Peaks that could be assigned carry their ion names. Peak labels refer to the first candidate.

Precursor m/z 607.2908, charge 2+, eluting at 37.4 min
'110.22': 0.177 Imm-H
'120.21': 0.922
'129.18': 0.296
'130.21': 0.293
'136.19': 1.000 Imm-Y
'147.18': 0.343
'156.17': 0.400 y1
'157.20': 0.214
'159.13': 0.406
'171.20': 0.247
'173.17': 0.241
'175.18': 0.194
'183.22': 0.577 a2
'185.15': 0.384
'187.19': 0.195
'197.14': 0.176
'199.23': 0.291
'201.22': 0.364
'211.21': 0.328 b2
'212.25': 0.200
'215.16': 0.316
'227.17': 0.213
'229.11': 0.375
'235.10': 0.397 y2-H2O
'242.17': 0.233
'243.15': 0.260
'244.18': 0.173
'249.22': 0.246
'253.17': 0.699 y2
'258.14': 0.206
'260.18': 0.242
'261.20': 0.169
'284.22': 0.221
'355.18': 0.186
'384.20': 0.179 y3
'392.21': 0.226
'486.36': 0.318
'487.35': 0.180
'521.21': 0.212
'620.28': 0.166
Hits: {"LPPMYEVMPH": 0.45}

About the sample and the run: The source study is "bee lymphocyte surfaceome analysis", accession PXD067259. Derived from Apis mellifera. Sample details: material: hemocytes; extract: cell-surface tryptic shaving peptides. The sample was digested using trypsin. Instrument: Orbitrap Exploris 240, HCD. Fragments were measured at unit resolution, so match them within 0.5 m/z.